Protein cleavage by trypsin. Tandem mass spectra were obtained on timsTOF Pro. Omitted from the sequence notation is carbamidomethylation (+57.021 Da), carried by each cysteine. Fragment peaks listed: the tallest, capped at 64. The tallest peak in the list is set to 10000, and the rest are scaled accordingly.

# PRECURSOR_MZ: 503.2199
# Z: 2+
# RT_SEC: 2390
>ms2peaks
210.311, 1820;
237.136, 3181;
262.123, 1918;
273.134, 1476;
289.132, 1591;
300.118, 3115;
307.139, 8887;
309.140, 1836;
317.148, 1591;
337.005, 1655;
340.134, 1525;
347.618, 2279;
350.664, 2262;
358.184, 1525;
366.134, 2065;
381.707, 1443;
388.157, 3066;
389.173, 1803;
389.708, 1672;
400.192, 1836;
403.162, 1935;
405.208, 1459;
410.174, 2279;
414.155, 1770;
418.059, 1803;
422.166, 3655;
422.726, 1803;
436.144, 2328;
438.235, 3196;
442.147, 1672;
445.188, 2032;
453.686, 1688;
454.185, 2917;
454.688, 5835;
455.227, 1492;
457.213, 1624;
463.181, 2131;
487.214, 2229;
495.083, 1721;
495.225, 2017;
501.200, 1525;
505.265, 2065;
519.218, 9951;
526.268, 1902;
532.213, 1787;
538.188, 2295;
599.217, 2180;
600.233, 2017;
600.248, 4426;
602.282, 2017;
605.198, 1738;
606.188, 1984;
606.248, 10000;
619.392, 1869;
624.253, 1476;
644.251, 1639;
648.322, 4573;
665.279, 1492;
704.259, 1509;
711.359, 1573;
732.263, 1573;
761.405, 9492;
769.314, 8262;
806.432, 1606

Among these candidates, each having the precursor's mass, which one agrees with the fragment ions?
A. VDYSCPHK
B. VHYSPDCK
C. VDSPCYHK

VHYSPDCK (B).

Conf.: confident, 99%
Matched peaks: 307.14 -> y2; 422.17 -> y3; 519.22 -> y4; 606.25 -> y5; 769.31 -> y6; 453.69 -> y7²⁺; 237.14 -> b2; 400.19 -> b3; 289.13 -> y2-H2O; 501.20 -> y4-H2O; 300.12 -> SPD internal; 388.16 -> HYS internal; 463.18 -> YSPD internal